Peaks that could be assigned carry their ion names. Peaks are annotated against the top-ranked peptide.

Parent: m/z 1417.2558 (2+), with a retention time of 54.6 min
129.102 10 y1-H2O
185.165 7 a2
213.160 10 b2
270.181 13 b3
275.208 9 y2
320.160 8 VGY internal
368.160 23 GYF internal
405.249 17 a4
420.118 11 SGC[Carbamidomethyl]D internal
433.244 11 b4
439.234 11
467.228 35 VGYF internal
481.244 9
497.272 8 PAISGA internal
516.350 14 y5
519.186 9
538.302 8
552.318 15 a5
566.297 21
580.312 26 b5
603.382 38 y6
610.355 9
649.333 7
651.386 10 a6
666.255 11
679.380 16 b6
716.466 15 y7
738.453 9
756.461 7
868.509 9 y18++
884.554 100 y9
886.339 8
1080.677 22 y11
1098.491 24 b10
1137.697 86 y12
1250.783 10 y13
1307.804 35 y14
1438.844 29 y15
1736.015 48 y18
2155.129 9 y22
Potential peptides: {"IVGYFVSGC[Carbamidomethyl]DPSIMGIGPVPAISGALKK": "99%"}
Formula: C129H209N31O36S2; Monoisotopic mass: 2832.4918 Da; Precursor mass error: +1.9 ppm; Matched intensity: 86%; Backbone bonds with an ion: 16 of 27; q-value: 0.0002; Protein: 3-ketoacyl-CoA thiolase, mitochondrial (ACAA2, P42765); Location: 279-306; Species: Homo sapiens

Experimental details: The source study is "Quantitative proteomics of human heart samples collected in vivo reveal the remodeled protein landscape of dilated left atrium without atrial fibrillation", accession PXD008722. The sample derives from Homo sapiens. The sample: material: right atrium biopsy; clinical group: mitral valve regurgitation; fraction: 6. For digestion, trypsin was used. Which instrument and fragmentation? Q Exactive and HCD.